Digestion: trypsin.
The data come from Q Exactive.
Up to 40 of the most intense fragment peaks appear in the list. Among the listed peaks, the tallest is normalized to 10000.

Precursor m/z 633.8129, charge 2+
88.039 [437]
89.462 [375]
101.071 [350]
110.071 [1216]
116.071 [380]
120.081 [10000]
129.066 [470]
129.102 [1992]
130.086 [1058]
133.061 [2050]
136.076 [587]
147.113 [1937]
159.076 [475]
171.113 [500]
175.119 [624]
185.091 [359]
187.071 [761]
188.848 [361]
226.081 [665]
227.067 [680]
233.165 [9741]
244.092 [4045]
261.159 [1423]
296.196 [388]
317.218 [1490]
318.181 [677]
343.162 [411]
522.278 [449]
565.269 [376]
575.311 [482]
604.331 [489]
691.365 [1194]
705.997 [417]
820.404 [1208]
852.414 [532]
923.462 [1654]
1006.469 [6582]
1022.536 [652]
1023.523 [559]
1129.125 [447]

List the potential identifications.
FIGEESTADGIK
Probability: 0.99

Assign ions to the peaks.
* 88.039 = imm. D
* 120.081 = imm. F
* 129.102 = y1-H2O
* 130.086 = y1-NH3
* 147.113 = y1
* 159.076 = internal GE-CO
* 171.113 = internal IG
* 187.071 = internal GE
* 233.165 = a2
* 244.092 = internal ADG
* 261.159 = b2
* 317.218 = y3
* 318.181 = b3
* 604.331 = y6
* 691.365 = y7
* 820.404 = y8
* 1006.469 = y10

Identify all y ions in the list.
y1, y3, y6, y7, y8 and y10.